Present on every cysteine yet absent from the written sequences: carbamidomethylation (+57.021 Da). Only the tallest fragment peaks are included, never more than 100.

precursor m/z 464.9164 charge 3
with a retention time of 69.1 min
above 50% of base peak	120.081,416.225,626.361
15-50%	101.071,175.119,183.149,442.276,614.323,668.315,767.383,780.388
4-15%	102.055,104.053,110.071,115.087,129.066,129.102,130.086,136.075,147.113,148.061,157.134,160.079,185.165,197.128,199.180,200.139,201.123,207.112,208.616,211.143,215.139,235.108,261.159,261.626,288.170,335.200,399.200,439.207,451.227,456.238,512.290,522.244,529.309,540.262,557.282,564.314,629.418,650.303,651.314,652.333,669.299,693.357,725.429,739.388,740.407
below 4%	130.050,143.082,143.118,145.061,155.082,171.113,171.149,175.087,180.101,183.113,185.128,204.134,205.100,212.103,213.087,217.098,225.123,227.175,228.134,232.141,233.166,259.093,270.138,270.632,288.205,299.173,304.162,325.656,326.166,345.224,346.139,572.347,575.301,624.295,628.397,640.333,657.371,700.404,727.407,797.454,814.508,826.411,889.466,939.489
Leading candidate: HGPFTQVPLPGSR
Reliability: 99%
Next best: -
Modifications: none
Elemental formula: C63H97N19O17
Calculated monoisotopic mass: 1391.7310 Da
Precursor error: -2.6 ppm
Backbone bonds with an ion: 7 of 12
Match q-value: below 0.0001
Residues whose order the peaks leave open: H1-F4, P10-S12
Assignments: 101.071 Imm-Q, 110.071 Imm-H, 120.081 Imm-F, 145.061 GS internal, 155.082 GP internal, 175.119 y1, 183.149 PL-28 internal, 197.128 VP internal, 200.139 QV-28 internal, 208.616 y4(2+), 211.143 PL internal, 228.134 QV internal, 261.626 b5-18(2+), 270.632 b5(2+), 325.656 b6-18(2+), 399.200 y4-17, 416.225 y4, 439.207 b4, 522.244 b5-18, 529.309 y5, 626.361 y6, 650.303 b6-18, 668.315 b6, 725.429 y7, 739.388 a7, 767.383 b7
Likely also present: FSEIFER, 2+, precursor 464.23. Ions: 235.108 b2, 304.162 y2, 451.227 y3, 564.314 y4, 693.357 y5, 780.388 y6

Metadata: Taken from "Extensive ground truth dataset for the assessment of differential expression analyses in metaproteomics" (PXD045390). Digestion protease: trypsin. Instrument: Orbitrap Exploris 480 (fragmentation by HCD).